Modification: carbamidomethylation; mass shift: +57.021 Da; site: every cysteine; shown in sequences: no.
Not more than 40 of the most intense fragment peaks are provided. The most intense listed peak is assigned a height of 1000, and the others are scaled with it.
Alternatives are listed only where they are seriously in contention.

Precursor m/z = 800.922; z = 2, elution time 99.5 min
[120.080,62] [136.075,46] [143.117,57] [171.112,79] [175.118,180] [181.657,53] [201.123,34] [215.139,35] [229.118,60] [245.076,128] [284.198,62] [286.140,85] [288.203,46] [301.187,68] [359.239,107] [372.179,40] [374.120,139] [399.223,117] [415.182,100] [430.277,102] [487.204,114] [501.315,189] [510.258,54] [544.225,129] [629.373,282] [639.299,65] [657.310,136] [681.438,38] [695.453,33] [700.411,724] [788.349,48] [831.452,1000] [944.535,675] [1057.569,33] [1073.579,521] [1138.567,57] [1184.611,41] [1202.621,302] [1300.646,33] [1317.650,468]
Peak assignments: 175.118 (y1), 288.203 (y2), 359.239 (y3), 430.277 (y4), 501.315 (y5), 629.373 (y6), 700.411 (y7), 831.452 (y8), 944.535 (y9), 1073.579 (y10), 1202.621 (y11), 1317.650 (y12), 171.112 (b2), 284.198 (b3), 399.223 (b4), 657.310 (b6), 1184.611 (y11-H2O), 510.258 (b5-H2O), 639.299 (b6-H2O), 143.117 (a2), 201.123 (int(ID-CO)), 229.118 (int(ID)), 245.076 (int(DE)), 286.140 (int(GID)), 372.179 (int(EEL)), 374.120 (int(DEE)), 415.182 (int(GIDE)), 487.204 (int(IDEE))
Peptide: LGIDEELMAQAAAIR
Match probability: 99%
Competing matches: none found
Modifications: none
Calculated mass: 1599.8290 Da
Share of listed intensity explained: 90%
Bonds covered: 13 of 14
Neutral mass: 1599.829 Da
Order taken from the database: L1-G2

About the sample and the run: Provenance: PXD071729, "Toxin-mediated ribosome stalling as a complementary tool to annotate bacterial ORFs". Sample species: Mycobacterium tuberculosis H37Rv. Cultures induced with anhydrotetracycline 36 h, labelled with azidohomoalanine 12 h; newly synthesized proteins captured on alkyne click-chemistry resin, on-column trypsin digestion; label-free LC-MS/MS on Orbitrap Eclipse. The protein sample was treated with trypsin for digestion. Data acquired on Orbitrap Eclipse.